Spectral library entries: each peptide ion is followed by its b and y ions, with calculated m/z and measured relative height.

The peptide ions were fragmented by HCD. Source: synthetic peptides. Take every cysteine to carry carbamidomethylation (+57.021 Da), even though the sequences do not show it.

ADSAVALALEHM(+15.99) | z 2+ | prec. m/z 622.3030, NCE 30
166.0532,6% (y1)
187.0713,20% (b2)
274.1034,31% (b3)
303.1122,54% (y2)
345.1405,40% (b4)
432.1548,21% (y3)
444.2089,22% (b5)
515.2460,13% (b6)
529.2710,4% (y10^2)
545.2388,33% (y4)
616.2759,58% (y5)
628.3301,7% (b7)
699.3672,4% (b8)
729.3600,50% (y6)
800.3971,100% (y7)
899.4655,35% (y8)
970.5026,8% (y9)
1057.5347,6% (y10)

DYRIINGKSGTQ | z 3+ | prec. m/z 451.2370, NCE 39
147.0764,42% (y1)
218.1030,6% (b3^2)
248.1241,5% (y2)
279.0975,5% (b2)
392.1776,3% (y4)
435.1987,100% (b3)
524.2827,2% (b9^2)
537.3067,4% (y10^2)
548.2827,38% (b4)
552.7935,1% (b10^2)
577.2940,12% (y6)
661.3668,11% (b5)
691.3369,6% (y7)
775.4097,5% (b6)
804.4210,3% (y8)
832.4312,8% (b7)
960.5261,2% (b8)

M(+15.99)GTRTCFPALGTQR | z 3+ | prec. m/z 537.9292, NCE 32
175.1190,10% (y1)
205.0641,3% (b2)
287.6690,2% (y5^2)
303.1775,3% (y2)
362.1493,15% (b6^2)
371.7140,35% (y7^2)
404.2252,6% (y3)
435.6835,12% (b7^2)
445.2481,2% (y8^2)
461.2467,80% (y4)
484.2099,10% (b8^2)
519.7284,3% (b9^2)
563.2606,3% (b5)
574.3307,75% (y5)
645.3679,56% (y6)
653.8379,1% (y11^2)
704.3617,4% (y12^2)
723.2913,36% (b6)
732.8724,11% (y13^2)
742.4206,100% (y7)
870.3597,46% (b7)
889.4890,3% (y8)
1038.4496,11% (b9)